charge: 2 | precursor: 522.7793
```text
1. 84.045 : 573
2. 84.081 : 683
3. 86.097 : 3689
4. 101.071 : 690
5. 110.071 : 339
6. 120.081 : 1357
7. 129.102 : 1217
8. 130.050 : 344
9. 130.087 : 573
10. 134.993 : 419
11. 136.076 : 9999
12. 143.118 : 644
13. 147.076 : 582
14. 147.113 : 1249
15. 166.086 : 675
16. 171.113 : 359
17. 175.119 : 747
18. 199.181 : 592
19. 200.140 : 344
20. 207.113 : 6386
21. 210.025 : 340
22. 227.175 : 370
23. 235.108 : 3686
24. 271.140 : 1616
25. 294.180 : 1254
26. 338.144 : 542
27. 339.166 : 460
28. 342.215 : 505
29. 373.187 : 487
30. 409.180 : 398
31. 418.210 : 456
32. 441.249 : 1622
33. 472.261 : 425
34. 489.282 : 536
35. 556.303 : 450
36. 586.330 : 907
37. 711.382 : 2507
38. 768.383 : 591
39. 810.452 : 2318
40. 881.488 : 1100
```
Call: YAVGNVFFK 0.99
Calculated monoisotopic mass: 1043.5440 Da
Precursor mass error: +0.0 ppm
Matched intensity: 72%
Cleavages seen: 6 of 8
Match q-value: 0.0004
Protein: Glutamate synthase [NADH] (GLT1, Q12680)
Location: 125-133
Precursor neutral mass: 1043.544 Da
Order taken from the database: G4-V6
Fragment ions: 147.113 is y1 | 294.180 is y2 | 441.249 is y3 | 711.382 is y6 | 810.452 is y7 | 881.488 is y8 | 235.108 is b2 | 129.102 is y1-H2O | 130.087 is y1-NH3 | 373.187 is b4-H2O | 207.113 is a2 | 143.118 is int AV-CO | 171.113 is int AV | 271.140 is int VGN | 418.210 is int GNVF | 84.081 is K-NH3 immonium | 120.081 is F immonium | 136.076 is Y immonium

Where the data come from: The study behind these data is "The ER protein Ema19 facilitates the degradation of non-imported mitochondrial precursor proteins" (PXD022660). The study's record names Chlamydomonas reinhardtii and Saccharomyces cerevisiae. Sample conditions: material: cell lysate; medium: full medium with 2% glucose; extract: GFP-Trap co-immunoprecipitation, on-bead tryptic digest. Digestion of the proteins employed trypsin. Recorded on Q Exactive HF. Fragment peaks have been charge-reduced to 1+ wherever their charge could be determined.